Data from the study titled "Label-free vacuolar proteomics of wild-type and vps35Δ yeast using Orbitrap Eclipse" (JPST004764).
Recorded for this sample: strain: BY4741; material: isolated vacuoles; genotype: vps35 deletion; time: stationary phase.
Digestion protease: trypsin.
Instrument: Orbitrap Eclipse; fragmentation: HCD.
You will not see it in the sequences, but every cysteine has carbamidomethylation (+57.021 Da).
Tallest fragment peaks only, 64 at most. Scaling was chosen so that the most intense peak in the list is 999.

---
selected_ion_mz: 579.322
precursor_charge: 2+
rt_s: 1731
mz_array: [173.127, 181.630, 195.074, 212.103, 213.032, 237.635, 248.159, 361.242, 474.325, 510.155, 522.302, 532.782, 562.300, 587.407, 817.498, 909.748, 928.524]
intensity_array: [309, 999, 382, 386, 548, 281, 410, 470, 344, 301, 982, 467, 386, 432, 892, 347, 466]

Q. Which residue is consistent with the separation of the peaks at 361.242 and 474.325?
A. The spacing of 113.083 matches leucine or isoleucine (L/I), whose residue mass is 113.084.

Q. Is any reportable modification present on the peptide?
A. No.

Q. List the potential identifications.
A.
* NPETEIIITK (confidence 99%)

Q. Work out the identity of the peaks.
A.
248.16 → y2
361.24 → y3
474.33 → y4
587.41 → y5
817.50 → y7
522.30 → y9++
212.10 → b2
928.52 → y8-H2O
195.07 → b2-NH3